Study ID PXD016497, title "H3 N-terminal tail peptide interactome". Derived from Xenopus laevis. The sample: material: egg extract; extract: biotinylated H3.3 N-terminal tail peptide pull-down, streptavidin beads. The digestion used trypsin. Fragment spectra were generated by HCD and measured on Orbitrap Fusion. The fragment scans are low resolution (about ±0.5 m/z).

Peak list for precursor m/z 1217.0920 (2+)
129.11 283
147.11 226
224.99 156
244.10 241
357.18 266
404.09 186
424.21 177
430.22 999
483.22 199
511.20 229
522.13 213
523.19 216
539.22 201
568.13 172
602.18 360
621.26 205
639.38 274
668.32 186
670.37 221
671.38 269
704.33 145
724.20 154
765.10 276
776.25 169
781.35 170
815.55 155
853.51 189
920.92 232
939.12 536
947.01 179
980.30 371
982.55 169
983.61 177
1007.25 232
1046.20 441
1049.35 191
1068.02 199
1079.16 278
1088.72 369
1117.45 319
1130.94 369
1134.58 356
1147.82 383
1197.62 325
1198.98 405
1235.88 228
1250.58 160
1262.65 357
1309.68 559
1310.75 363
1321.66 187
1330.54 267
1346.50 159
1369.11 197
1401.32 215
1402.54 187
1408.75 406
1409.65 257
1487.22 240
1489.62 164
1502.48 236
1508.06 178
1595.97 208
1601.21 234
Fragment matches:
mz,ion
129.11,y_1-H2O
147.11,y_1
430.22,y_4
483.22,y_5-H2O
539.22,b_6-H2O
602.18,y_6
765.10,y_7
939.12,y_19++ or y_9
982.55,y_20++
1049.35,y_10-H2O
1088.72,y_22++
1117.45,y_23++
1309.68,y_12
1310.75,y_12 M+1
1408.75,y_13
1409.65,y_13 M+1
1489.62,y_14-H2O
Top candidate: SLGPDSPGGASVVLEQSSYTAPEGK [90%]
Calculated monoisotopic mass: 2432.1707 Da
Share of listed intensity explained: 35%
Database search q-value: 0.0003
Order not fixed by the main ion series: S1-L2, P4-D5, S6-V12, L14-S18, T20-A21, P22-G24